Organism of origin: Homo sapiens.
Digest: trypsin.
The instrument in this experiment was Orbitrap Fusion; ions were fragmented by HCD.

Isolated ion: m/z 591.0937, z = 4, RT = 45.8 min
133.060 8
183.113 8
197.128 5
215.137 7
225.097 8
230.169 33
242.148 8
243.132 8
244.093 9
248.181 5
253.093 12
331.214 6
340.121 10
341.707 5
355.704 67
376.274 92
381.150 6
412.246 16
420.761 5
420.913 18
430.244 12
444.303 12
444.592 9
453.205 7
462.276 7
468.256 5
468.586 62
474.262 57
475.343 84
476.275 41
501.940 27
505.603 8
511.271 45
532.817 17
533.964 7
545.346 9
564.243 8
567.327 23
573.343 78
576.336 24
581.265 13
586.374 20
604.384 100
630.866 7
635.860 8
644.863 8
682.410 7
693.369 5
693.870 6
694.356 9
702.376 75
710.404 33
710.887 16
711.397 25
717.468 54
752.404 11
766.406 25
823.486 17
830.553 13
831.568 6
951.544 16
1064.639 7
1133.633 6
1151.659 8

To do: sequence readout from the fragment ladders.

The 4+ precursor at m/z 591.0937 corresponds to a neutral mass of 2360.346 Da.

y series (read from the C-terminus; start 19.018, water plus a proton):
y1 376.274: +357.256 = K(+229.16)
y2 475.343: +99.069 = V
y3 604.384: +129.041 = E
y4 717.468: +113.084 = L/I
y5 830.553: +113.085 = L/I
Remainder from the last y ion to MH+: 1530.80 = an unresolved gap

Series: b; read from: N-terminus; start: a proton (1.007):
b1 331.214: +330.207 = T with the terminal +229.16
b2 444.303: +113.089 = L/I
b3 573.343: +129.040 = E
b4 710.404: +137.061 = H
b5 823.486: +113.082 = L/I
b6 951.544: +128.058 = Q
b8 1151.659: +200.115 = tentatively L/I + S, or T + V, order unknown

Given the precursor mass, the b ion at 1151.659 and the y ion at 830.553 break bonds that are 380.15 apart: an unresolved gap

Reading, N- to C-terminus: (tmt)-TLEHLQ<200.115><380.15>LLEVK(tmt) (unresolved stretches are given as masses). Each L may be isoleucine.

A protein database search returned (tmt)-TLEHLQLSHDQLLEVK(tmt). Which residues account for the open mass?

The gap of 200.115 is LS, calculated 200.116.
The gap of 380.15 is HDQ, calculated 380.144.
Calculated mass 2360.347 Da; observed 2360.346 Da.

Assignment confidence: confident, 99%
Fragment assignments: 215.137 (internal-LE-CO); 225.097 (internal-SH); 230.169 (whole tag); 242.148 (internal-LQ); 243.132 (internal-LE); 244.093 (internal-DQ); 253.093 (internal-HD); 331.214 (b1); 355.704 (b4++); 376.274 (y1); 381.150 (internal-HDQ); 412.246 (b5++); 430.244 (b9+++); 444.303 (b2); 453.205 (internal-LSHD); 468.586 (b10+++); 475.343 (y2); 476.275 (b6++); 511.271 (b11+++); 532.817 (b7++); 545.346 (a3); 567.327 (b8-H2O++); 573.343 (b3); 576.336 (b8++); 586.374 (y3-H2O); 604.384 (y3); 635.860 (b9-H2O++); 644.863 (b9++); 682.410 (a4); 693.369 (b10-H2O++); 693.870 (b10-H2O++ isotope); 702.376 (b10++); 710.404 (b4); 717.468 (y4); 766.406 (b11++); 823.486 (b5); 830.553 (y5); 951.544 (b6); 1151.659 (b8)